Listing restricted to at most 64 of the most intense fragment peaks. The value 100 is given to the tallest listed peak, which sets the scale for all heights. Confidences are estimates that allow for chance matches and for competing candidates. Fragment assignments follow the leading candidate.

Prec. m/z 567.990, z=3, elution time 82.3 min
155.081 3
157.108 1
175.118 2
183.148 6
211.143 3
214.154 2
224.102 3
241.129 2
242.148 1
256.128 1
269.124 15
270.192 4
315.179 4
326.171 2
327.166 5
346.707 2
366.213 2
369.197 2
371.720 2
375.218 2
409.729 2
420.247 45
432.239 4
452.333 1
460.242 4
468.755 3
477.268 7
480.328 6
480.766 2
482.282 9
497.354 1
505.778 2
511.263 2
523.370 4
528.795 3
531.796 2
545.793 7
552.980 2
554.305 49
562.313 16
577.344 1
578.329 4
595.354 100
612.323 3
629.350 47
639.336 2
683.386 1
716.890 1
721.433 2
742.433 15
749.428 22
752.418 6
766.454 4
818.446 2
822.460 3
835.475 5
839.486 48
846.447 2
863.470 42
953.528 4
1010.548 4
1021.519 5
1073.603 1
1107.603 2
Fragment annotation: 175.118: y1, 369.197: y2, 482.282: y3, 629.350: y4, 315.179: y4++, 742.433: y5, 371.720: y5++, 839.486: y6, 420.247: y6++, 953.528: y7, 477.268: y7++, 1010.548: y8, 505.778: y8++, 1107.603: y9, 554.305: y9++, 716.890: y12++, 270.192: b2, 480.328: b4, 595.354: b5, 346.707: b6++, 749.428: b7, 375.218: b7++, 863.470: b8, 432.239: b8++, 480.766: b9++, 1073.603: b10, 157.108: y1-H2O, 612.323: y4-NH3, 822.460: y6-NH3, 468.755: y7-NH3++, 545.793: y9-NH3++, 577.344: b5-H2O, 578.329: b5-NH3, 366.213: b7-H2O++, 846.447: b8-NH3, 528.795: b10-NH3++, 452.333: a4, 721.433: a7, 835.475: a8, 562.313: precursor-NH3+++, 155.081: internal PG, 183.148: internal LP-CO, 211.143: internal LP, 269.124: internal PGN, 326.171: internal PLD
Match: RLPLDPGNPLFLH[+57.0215]R - 0.75; or another sequence or form - 0.25
Observed mass: 1700.948 Da

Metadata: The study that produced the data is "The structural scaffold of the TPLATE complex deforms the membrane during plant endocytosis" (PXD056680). The sample derives from Arabidopsis thaliana. Proteolysis was carried out with trypsin.